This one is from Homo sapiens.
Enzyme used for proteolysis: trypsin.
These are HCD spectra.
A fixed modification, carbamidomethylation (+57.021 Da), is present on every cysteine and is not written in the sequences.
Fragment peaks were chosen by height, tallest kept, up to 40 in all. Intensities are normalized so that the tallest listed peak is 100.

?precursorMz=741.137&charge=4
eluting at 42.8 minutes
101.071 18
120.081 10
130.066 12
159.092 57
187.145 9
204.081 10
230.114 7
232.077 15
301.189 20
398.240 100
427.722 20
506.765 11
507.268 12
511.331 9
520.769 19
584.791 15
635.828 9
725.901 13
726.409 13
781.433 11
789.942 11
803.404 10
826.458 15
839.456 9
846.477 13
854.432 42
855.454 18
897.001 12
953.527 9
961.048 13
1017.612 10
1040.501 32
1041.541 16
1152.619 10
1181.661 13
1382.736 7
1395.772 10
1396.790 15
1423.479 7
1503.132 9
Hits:
1. ACQRPQLWQTIQTQGHFQLQLPPGK picked at isotope +1 (90%)
Formula: C132H206N40O36S
Monoisotopic mass: 2959.5239 Da
Explained intensity: 66%
Cleavages seen: 10 of 24
Measured neutral mass: 2960.519 Da (M+1 peak)
Peak assignments:
mz,ion
398.240,y4
159.092,imm. W
854.432,b7
1040.501,b8
427.722,b7(2+)
301.189,y3
520.769,b8(2+)
101.071,imm. Q
584.791,b9(2+)
232.077,b2
726.409,y13(2+) M+1
725.901,y13(2+)
846.477,y15(2+)
897.001,y16(2+)
789.942,y14(2+)
120.081,imm. F
204.081,a2
511.331,y5
1382.736,b11
230.114,int. QT